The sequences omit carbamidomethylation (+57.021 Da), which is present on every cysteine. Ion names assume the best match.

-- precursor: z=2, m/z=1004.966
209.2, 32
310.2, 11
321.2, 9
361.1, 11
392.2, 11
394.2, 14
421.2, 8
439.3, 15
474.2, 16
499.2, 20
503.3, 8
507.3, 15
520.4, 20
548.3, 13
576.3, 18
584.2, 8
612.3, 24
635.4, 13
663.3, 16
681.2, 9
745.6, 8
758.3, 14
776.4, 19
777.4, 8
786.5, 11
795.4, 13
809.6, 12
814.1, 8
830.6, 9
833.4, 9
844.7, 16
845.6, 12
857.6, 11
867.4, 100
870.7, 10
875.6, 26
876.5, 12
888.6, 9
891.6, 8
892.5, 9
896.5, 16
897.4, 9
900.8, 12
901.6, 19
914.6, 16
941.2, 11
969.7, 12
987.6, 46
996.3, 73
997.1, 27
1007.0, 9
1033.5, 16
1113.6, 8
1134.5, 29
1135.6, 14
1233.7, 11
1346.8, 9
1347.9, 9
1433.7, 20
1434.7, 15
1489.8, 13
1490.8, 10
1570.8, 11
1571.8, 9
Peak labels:
ion	m/z
y3+ +SSK	321.2
y4+ +A	392.2
y5+ +Q	520.4
y6+ +D	635.4
y7+ +C	795.4
y8+ +T	896.5
y9+ +H	1033.5
y10+ +T	1134.5
y11+ +V	1233.7
y12+ +L	1346.8
y13+ +S	1433.7
y14+ +H	1570.8
y17++ +HTE	969.7
b2+ +AH	209.2
b3+ +T	310.2
b4+ +E	439.3
b5+ +H	576.3
b6+ +S	663.3
b7+ +L	776.4
b8+ +V	875.6
b10+ +TH	1113.6
b13+ +TCD	1489.8
b13++	745.6
b14++ +Q	809.6
b16++ +AS	888.6
y5-NH3+	503.3
b4-H2O+	421.2
b7-H2O+	758.3
b8-H2O+	857.6
a5+	548.3
precursor-H2O++	996.3
b8+ M+1	876.5
y8+ M+1	897.4
y10+ M+1	1135.6
y12+ M+1	1347.9
y13+ M+1	1434.7
b13+ M+1	1490.8
y14+ M+1	1571.8
Proposed peptide: AHTEHSLVTHTCDQASSK (firm, 99%)
Modified residues: only the fixed ones
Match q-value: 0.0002
Observed mass: 2007.917 Da

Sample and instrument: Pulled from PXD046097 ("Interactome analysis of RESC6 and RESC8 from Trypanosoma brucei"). Species sampled: Trypanosoma brucei. Experimental condition: strain: procyclic form 29-13; material: mitochondrial extract; extract: streptavidin pulldown of biotinylated proteins; genotype: RESC6-TurboID, RESC14 RNAi. Cleavage enzyme: trypsin. Run on Orbitrap Fusion Lumos, fragmented with HCD. Fragment m/z values are accurate only to about 0.5.